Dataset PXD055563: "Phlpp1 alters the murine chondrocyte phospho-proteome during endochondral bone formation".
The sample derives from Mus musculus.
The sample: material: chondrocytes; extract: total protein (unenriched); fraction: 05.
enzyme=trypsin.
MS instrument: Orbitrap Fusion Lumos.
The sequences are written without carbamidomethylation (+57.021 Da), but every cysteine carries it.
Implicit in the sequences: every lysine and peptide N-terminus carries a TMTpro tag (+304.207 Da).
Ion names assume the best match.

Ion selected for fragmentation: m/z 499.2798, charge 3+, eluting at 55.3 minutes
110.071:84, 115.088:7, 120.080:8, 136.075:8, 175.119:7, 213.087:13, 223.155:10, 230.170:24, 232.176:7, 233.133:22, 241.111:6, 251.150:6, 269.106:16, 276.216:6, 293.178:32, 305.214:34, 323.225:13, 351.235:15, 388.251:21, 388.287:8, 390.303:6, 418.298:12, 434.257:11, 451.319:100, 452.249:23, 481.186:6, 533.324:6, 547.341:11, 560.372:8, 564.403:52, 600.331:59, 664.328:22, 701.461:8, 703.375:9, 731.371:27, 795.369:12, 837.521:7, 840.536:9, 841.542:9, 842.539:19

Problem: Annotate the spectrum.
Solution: 110.071 = H immonium; 213.087 = PD internal; 223.155 = HI-CO internal; 241.111 = MH-CO internal; 251.150 = HI internal; 269.106 = MH internal; 305.214 = cleaved tag; 351.235 = y3++; 451.319 = y1+; 452.249 = b1+; 481.186 = PDMH internal; 564.403 = y2+; 600.331 = b3-CH4SO+; 664.328 = b3+; 701.461 = y3+; 731.371 = b4-CH4SO+; 795.369 = b4+

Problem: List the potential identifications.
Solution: M[Oxidation]PDMHIK (confidence 0.99)

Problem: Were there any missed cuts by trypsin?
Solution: No.